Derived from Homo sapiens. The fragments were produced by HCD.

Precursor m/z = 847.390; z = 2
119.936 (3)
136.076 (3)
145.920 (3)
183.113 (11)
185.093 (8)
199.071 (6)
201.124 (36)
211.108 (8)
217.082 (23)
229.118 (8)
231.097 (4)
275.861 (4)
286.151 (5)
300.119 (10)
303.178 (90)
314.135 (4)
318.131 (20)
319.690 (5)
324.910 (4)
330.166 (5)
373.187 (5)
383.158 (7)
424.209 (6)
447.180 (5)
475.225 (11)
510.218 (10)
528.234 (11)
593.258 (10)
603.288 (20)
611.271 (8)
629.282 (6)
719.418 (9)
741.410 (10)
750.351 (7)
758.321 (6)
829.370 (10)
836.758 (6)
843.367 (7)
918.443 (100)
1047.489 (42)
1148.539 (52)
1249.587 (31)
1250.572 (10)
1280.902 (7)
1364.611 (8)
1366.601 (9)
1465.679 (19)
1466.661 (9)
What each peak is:
ion	m/z
y8	918.44
y2	303.18
y10	1148.54
y9	1047.49
a2	201.12
y11	1249.59
int(TD)	217.08
y5	603.29
int(TDT)	318.13
y13	1465.68
y4	475.23
b5-H2O	528.23
b8-H2O	829.37
int(TDT-H2O)	300.12
b2	229.12
y12	1364.61
b2-H2O	211.11
y6	750.35
y7++	424.21
b6-H2O	629.28
b7-H2O	758.32
int(TD-H2O)	199.07
b3	330.17
y2-NH3	286.15
int(PFQ)	373.19
int(TE)	231.10
Likeliest peptide: EVTDTTEAPFQGDQR
Conf.: secure, 99%
Mods: none | Intensity explained: 78% | Bond coverage: 11 of 14 | From protein: Interferon regulatory factor 9 (IRF9, Q00978) | Location: 192-206